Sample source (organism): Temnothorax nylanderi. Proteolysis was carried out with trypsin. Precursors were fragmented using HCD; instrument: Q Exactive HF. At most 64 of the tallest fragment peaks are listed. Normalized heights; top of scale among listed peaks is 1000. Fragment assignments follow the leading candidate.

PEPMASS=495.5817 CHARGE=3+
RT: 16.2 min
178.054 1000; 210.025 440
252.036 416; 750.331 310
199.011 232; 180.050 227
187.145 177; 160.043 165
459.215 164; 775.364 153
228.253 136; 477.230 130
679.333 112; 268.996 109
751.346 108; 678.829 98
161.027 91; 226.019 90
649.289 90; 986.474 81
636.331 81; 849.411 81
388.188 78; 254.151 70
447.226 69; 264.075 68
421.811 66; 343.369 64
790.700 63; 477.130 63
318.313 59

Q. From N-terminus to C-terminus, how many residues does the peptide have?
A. It has 13 residues.

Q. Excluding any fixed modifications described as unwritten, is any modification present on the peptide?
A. Yes - carbamidomethylation on C4.

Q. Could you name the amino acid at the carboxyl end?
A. Arginine (R).

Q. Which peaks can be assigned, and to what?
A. y4 at 447.226; y6 at 649.289; y7 at 750.331; y8 at 849.411; y9 at 986.474; y12++ at 678.829; b5 at 636.331; y12++ iso1 at 679.333

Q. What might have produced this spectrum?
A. KPLC(+57.02)HVTSDNTGR, near certain, 99%

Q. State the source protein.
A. Nodal modulator 3 (LOC112461067, A0A6J1QMX6, Temnothorax curvispinosus), residues 276 to 288 (not unique: other genes encoding it, 1).

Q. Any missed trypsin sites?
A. No.

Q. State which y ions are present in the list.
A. y4, y6, y7, y8, y9 and y12.